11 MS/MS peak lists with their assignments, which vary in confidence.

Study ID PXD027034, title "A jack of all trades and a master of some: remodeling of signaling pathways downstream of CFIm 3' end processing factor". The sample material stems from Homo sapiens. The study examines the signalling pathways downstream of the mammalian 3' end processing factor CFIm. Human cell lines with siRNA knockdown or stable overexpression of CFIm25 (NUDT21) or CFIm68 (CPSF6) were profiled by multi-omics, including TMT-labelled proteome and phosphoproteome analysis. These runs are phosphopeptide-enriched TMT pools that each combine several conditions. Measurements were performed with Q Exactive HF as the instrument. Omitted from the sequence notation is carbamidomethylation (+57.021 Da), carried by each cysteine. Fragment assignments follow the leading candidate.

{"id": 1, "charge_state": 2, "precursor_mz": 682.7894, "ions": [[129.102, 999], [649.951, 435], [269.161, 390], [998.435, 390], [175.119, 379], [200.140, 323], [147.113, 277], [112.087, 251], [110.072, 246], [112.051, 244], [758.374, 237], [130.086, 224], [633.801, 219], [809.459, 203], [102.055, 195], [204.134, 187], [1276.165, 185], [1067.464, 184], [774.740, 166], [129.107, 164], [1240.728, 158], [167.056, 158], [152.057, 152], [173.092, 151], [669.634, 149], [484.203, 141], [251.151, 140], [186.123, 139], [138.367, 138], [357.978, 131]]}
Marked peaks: none made
ID: unidentified

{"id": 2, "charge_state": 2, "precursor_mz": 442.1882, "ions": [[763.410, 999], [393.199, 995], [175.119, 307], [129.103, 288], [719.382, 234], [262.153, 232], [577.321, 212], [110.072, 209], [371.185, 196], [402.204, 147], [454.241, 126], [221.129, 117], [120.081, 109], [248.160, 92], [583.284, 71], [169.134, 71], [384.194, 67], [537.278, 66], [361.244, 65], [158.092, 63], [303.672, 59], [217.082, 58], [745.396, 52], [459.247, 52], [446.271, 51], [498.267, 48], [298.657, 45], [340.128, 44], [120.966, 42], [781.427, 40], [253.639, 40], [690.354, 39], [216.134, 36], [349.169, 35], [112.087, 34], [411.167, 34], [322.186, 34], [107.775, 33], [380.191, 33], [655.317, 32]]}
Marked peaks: none made
ID: none found

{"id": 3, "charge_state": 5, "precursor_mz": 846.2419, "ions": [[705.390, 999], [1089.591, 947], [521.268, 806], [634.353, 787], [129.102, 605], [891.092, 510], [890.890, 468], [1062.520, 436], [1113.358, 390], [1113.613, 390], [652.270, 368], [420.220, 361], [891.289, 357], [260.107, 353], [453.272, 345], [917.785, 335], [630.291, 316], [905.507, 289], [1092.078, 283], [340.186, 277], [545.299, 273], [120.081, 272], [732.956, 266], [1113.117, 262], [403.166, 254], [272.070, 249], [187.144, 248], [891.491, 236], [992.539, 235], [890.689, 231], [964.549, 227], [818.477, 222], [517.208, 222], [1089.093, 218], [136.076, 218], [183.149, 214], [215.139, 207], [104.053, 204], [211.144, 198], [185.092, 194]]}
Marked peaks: none made
ID: none found

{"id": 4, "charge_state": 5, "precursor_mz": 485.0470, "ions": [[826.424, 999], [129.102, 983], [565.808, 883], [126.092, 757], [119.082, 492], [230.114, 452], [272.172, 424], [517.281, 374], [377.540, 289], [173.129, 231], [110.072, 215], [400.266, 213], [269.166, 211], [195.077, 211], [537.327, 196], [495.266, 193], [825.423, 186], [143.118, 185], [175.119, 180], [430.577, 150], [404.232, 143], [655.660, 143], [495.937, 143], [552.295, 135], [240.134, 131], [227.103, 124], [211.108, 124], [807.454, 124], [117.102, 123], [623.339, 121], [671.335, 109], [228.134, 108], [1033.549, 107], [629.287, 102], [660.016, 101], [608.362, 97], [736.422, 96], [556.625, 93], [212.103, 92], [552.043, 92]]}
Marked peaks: none made
ID: no confident match

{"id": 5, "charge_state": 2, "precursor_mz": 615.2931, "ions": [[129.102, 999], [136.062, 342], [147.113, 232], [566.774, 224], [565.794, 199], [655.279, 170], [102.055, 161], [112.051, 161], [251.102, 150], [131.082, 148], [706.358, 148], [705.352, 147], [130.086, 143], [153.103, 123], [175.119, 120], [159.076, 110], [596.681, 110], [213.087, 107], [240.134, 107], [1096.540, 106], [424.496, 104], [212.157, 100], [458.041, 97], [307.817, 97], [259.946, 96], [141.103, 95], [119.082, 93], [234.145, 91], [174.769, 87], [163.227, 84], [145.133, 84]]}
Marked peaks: none made
ID: none found

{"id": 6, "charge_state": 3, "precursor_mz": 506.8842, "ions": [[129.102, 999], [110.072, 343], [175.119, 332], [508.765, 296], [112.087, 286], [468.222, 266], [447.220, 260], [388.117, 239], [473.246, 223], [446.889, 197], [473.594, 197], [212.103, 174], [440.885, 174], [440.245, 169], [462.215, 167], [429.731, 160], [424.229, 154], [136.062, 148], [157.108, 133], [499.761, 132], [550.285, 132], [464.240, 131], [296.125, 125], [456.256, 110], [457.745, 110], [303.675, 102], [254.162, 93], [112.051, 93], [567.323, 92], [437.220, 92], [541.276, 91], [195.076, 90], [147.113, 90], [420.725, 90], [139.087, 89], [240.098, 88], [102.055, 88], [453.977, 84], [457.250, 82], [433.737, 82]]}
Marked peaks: none made
ID: not identified

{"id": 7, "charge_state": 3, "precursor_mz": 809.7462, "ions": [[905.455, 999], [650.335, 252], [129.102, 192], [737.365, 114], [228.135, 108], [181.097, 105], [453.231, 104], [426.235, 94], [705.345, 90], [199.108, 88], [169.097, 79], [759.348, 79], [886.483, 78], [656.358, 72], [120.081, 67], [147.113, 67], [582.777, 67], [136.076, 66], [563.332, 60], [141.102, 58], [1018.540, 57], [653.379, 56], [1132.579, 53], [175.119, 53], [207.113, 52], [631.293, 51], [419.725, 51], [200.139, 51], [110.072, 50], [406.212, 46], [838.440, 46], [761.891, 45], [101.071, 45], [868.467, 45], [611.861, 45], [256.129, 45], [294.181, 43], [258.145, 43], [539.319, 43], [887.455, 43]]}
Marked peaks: none made
ID: unidentified

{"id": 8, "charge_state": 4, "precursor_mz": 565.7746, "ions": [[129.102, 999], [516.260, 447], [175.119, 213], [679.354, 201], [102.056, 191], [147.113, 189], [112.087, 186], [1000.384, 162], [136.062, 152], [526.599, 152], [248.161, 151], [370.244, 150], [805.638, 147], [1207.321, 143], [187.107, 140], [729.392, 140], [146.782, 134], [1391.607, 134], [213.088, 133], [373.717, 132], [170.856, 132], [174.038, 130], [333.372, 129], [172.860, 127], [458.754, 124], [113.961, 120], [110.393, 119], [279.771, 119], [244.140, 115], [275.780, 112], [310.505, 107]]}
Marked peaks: none made
ID: none found

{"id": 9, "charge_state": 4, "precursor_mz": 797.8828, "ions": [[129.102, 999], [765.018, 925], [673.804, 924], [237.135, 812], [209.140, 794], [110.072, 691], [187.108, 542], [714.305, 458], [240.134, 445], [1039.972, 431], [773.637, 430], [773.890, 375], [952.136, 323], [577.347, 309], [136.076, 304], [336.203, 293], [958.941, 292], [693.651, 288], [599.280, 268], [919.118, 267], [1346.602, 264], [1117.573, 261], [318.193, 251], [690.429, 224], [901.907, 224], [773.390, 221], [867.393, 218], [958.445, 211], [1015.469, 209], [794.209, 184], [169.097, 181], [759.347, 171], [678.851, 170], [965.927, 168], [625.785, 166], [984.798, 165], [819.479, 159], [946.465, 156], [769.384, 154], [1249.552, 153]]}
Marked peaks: none made
ID: no confident match

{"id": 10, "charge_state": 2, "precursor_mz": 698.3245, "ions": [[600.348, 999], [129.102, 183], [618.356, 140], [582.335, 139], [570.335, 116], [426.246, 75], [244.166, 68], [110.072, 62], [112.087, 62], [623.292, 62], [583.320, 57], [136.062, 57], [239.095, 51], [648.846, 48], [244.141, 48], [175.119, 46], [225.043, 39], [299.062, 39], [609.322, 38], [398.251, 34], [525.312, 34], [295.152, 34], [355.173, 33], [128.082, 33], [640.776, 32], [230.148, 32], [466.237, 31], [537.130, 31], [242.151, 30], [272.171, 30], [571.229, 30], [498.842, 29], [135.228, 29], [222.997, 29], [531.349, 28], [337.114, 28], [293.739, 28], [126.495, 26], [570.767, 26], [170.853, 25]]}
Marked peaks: none made
ID: unassigned

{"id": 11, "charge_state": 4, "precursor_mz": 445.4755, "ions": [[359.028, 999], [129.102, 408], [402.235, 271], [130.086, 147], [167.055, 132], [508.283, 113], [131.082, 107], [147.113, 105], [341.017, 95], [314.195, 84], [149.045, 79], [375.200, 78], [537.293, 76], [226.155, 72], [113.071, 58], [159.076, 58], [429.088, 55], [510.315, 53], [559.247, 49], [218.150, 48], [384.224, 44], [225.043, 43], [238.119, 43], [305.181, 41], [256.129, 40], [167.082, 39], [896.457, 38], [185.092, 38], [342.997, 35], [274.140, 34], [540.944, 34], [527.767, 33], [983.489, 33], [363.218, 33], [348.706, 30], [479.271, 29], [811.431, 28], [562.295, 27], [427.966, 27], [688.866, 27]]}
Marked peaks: 147.113: y1+ +K; 218.150: y2+ +A; 305.181: y3+ +S; 402.235: y4+ +P; 314.195: y6++ +PK; 540.944: y15+++; 159.076: b2+ +AS; 129.102: y1-H2O+; 130.086: y1-NH3+; 384.224: y4-H2O+; 348.706: y7-H3PO4++; 811.431: y8-H3PO4+; 527.767: b11-H3PO4++; 688.866: b14-H3PO4++; 131.082: a2+; 238.119: internal PSA-H2O; 256.129: internal PSA
ID: ASSKRPATADS[Phospho]PKPSAK (confidence 0.95)
Elemental formula: C71H124N23O28P | Order not fixed by the main ion series: A1-S2, S3-S11, P12-K13